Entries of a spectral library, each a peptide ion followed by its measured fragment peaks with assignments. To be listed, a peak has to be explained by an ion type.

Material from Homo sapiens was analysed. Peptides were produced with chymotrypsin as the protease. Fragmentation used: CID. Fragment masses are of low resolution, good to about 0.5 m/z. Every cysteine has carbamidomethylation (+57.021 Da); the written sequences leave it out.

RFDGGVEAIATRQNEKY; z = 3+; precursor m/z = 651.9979
310.2 | 11 <y2>; 381.3 | 8 <b7^2>
416.9 | 12 <b8^2>; 533.3 | 6 <b5>
597.7 | 23 <y10^2>; 632.3 | 6 <b6>
637.3 | 7 <b12^2>; 701.6 | 10 <b13^2>
758.7 | 28 <b14^2>; 759.5 | 14 <y14-H2O^2>
761.3 | 15 <b7>; 823.3 | 100 <b15^2>
832.4 | 27 <b8>; 945.5 | 6 <b9>
1009.6 | 7 <y8>
Reliability: firm, 99%

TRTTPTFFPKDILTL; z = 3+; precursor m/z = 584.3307
233.2 | 9 <y2>; 391.4 | 3 <y7-H2O^2>
400.4 | 2 <y7^2>; 441.3 | 4 <y4-H2O>
467.9 | 4 <b8-H2O^2>; 477.0 | 11 <b8^2>
540.8 | 29 <b14^3>; 578.5 | 21 <precursor-H2O^3>
647.0 | 13 <b11^2>; 703.6 | 8 <b12^2>
759.9 | 59 <b13^2>; 781.5 | 7 <y7-H2O>
782.4 | 2 <y7-H2O iso1>; 799.5 | 6 <y7>
800.6 | 2 <y7 iso1>; 801.7 | 15 <b14-H2O^2>
805.4 | 6 <b7>; 806.4 | 1 <b7 iso1>
810.7 | 100 <b14^2>; 952.5 | 5 <b8>
953.5 | 2 <b8 iso1>
Reliability: firm, 99%

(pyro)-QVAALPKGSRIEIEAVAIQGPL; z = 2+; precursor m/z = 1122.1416
353.2 | 20 <b4>; 466.3 | 17 <b5>
823.7 | 18 <b16^2>; 859.3 | 36 <b17^2>
889.8 | 34 <y17^2>; 979.8 | 100 <b19^2>
991.6 | 26 <b10>; 1008.4 | 36 <b20^2 or y20-H2O^2>
1104.6 | 43 <b11>; 1105.4 | 21 <b11 iso1>
1233.8 | 19 <b12>; 1252.7 | 18 <y12>
1346.9 | 26 <b13>; 1347.7 | 20 <b13 iso1>
1475.8 | 21 <b14>; 1552.8 | 17 <y15>
1645.9 | 46 <b16>; 1717.0 | 29 <b17>
1717.9 | 24 <b17 iso1>; 1830.1 | 34 <b18>
Reliability: firm, 99%

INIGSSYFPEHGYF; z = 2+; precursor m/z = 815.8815
523.2 | 3 <y4>; 614.3 | 100 <b11-H2O^2>
702.5 | 20 <y12^2>; 718.4 | 8 <b7-NH3>
733.5 | 25 <b13^2>; 735.4 | 7 <b7>
749.3 | 74 <y6>; 750.4 | 17 <y6 iso1>
759.3 | 5 <y13^2>; 807.0 | 17 <precursor-H2O^2>
864.4 | 7 <b8-H2O>; 865.4 | 25 <b8-NH3>
866.4 | 5 <b8-NH3 iso1>; 882.5 | 15 <b8>
896.4 | 32 <y7>; 897.4 | 8 <y7 iso1>
1059.5 | 15 <y8>; 1060.4 | 3 <y8 iso1>
1108.5 | 3 <b10>; 1146.5 | 17 <y9>
1147.5 | 4 <y9 iso1>; 1233.5 | 11 <y10>
1234.5 | 3 <y10 iso1>; 1290.5 | 34 <y11>
1291.5 | 10 <y11 iso1>; 1403.6 | 12 <y12>
1404.6 | 5 <y12 iso1>
Reliability: firm, 99%